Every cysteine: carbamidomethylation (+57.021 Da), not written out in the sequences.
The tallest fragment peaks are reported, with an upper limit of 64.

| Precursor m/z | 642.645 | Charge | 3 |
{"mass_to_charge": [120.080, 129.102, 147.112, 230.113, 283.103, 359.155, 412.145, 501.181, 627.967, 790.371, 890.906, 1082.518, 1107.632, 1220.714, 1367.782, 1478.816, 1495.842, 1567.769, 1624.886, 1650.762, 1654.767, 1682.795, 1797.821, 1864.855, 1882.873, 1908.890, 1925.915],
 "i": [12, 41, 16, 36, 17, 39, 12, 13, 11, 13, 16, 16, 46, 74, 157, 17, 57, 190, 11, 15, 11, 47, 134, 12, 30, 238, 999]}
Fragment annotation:
- F immonium, 120.08
- y1-H2O+, 129.10
- y1+, 147.11
- b3+, 359.16
- b14++, 790.37
- y16-NH3++, 890.91
- y14+, 1567.77
- b15+, 1650.76
- y15+, 1682.80
- y16+, 1797.82
- precursor+, 1925.92
Peptide candidates:
* KDDPVTNLNNAFEVAEK and a sodium ion in place of a proton (+21.982 Da), position not fixed by the fragments (confidence 0.40)

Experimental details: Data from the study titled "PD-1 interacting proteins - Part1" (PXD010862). In terms of species, the sample is from Mus musculus. The sample: material: CD4+ effector T cells; extract: Strep-Tactin affinity purification of PD-1 complexes. The peptides come from proteins digested with trypsin. Instrument | Orbitrap Fusion Lumos. Fragment m/z values are singly charged equivalents where a charge could be assigned, and as recorded otherwise.